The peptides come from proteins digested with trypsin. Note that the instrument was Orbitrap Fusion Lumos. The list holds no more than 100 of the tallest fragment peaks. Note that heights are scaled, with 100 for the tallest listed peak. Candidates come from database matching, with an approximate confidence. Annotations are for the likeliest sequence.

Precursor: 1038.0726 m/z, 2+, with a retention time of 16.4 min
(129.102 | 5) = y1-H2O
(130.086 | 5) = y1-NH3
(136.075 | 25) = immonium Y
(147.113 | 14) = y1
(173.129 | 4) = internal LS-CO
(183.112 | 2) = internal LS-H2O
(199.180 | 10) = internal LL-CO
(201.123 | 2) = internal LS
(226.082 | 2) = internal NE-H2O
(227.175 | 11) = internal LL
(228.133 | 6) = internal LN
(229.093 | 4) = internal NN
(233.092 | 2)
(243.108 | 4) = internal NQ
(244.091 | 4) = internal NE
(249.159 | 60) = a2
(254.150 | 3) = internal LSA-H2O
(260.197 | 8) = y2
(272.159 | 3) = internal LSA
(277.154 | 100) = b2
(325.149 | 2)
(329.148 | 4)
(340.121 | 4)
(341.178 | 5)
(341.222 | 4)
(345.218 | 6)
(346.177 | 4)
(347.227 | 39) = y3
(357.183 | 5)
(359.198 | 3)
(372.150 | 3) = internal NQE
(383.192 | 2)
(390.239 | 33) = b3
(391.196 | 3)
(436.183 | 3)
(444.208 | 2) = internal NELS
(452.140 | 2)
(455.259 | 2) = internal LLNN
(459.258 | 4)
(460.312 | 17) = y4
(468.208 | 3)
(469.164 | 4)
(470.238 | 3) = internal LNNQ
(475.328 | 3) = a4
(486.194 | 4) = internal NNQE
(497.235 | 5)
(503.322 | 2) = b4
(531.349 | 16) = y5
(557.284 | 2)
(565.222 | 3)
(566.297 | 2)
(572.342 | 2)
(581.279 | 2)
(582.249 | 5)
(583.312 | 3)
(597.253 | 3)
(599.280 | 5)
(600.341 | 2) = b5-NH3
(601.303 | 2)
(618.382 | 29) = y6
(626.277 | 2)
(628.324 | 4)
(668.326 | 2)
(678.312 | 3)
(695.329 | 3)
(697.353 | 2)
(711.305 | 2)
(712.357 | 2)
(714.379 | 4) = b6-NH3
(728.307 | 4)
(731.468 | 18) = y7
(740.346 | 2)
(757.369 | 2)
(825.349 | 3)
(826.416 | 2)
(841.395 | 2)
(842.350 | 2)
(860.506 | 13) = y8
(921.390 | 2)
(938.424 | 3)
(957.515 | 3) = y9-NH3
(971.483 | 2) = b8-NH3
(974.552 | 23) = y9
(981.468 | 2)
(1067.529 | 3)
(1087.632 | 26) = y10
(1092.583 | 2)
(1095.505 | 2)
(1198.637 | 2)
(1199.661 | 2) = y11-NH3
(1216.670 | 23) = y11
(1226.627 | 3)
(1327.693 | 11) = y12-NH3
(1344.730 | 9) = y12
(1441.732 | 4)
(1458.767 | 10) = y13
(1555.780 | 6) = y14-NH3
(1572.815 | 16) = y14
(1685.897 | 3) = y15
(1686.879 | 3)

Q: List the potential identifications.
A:
#1 YLLLNNQELNELSAISLK	near certain, 99%

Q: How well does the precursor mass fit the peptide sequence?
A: From the calculated m/z, 1038.0728, an error of -0.2 ppm follows.

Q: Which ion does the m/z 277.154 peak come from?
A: That peak, m/z 277.154, is b2: the first 2 residues (YL), charge 1+.